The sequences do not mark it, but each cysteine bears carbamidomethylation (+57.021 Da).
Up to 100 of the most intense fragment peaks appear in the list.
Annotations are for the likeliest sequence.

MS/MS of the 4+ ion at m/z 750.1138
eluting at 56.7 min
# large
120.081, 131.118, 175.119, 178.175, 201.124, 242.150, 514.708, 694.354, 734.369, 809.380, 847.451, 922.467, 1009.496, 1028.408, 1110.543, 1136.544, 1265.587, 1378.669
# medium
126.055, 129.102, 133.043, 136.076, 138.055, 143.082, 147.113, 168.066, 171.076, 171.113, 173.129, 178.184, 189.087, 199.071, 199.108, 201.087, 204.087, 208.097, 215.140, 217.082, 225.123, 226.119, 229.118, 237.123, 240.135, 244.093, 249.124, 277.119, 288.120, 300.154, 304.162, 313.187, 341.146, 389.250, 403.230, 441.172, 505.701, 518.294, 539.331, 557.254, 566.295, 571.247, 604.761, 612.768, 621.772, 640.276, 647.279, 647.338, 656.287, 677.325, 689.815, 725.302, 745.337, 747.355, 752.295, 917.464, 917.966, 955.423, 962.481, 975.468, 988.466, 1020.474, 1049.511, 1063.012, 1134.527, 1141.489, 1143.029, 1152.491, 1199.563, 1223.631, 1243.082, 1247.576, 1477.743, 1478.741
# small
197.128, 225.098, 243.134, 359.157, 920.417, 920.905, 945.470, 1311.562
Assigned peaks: 175.119: y1 | 389.250: y3 | 518.294: y4 | 647.338: y5 | 734.369: y6 | 847.451: y7 | 962.481: y8 | 1049.511: y9 | 1136.544: y10 | 1265.587: y11 | 1378.669: y12 | 1477.743: y13 | 1063.012: y19(2+) | 1143.029: y20(2+) | 1199.563: y21(2+) | 1243.082: y22(2+) | 242.150: b2 | 313.187: b3 | 1247.576: y11-18 | 975.468: y17-17(2+) | 225.123: b2-17 | 288.120: internal AES | 359.157: internal AAES | 133.043: imm C(cam) | 1478.741: y13 13C
Plausible peptides: {"LQAAESLCSAQHSHVIESSDLSEETIR": "99%"}
Calculated mass: 2996.4145 Da
Error: +3.8 ppm
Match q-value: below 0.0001
Measured neutral mass: 2996.426 Da
Residues the ladder does not order: L1-Q2, A4-E5, S9-H14, T25-I26

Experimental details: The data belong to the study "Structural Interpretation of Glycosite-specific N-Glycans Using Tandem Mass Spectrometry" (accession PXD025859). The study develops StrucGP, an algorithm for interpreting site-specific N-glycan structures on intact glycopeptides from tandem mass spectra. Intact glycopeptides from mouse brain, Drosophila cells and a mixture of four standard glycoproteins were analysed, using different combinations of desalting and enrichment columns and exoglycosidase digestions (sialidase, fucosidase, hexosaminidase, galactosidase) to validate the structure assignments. Proteins reduced (DTT), alkylated (iodoacetamide), trypsin digested twice, desalted on C18/HLB; intact glycopeptides enriched by Oasis MAX and/or ZIC-HILIC in different orders; some treated with exoglycosidases; LC-MS/MS on Orbitrap Fusion Lumos with stepped collision energy. Conditions of this sample: organism: Mus musculus; material: brain; treatment: untreated; extract: MAX glycopeptide enrichment. The proteins were cleaved with trypsin. The measurements used Orbitrap Fusion Lumos as the mass spectrometer and HCD for fragmentation.